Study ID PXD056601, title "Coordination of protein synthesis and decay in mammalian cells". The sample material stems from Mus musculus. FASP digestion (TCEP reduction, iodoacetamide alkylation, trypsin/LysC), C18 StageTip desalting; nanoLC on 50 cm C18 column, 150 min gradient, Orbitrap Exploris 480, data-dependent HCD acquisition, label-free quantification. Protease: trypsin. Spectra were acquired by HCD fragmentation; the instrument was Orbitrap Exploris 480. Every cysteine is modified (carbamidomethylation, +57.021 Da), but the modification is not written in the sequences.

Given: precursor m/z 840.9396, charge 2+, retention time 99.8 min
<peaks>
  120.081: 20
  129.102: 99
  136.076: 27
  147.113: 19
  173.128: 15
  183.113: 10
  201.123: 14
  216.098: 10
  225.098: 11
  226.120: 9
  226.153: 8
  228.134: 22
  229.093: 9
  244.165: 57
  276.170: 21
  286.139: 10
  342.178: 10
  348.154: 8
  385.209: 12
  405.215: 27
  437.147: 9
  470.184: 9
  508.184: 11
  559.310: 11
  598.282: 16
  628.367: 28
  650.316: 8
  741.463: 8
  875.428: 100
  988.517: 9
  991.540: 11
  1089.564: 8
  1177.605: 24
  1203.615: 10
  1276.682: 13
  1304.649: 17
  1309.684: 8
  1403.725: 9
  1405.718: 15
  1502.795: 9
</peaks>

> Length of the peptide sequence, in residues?
15 residues.

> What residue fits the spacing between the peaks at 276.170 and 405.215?
The residue mass of glutamate (E) is 129.043, which matches the gap of 129.045.

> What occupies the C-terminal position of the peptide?
K = lysine.

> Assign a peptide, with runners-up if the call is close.
  FKEVGEAFTILSDPK | 90%

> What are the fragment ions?
120.081: imm F, 129.102: y1-H2O, 147.113: y1, 226.153: y2-H2O, 244.165: y2, 276.170: b2, 286.139: int EVG, 348.154: int EAF, 405.215: b3, 559.310: y5, 991.540: y9, 1177.605: y11, 1276.682: y12, 1405.718: y13
Another precursor seems to contribute: INNACFEAVVVTNTIPQEDKMK, charge 3, m/z 841.08; its peaks: 228.134: b2, 342.178: b3, 650.316: y5, 875.428: y7, 988.517: y8, 1089.564: y9, 1304.649: y11, 1403.725: y12, 1502.795: y13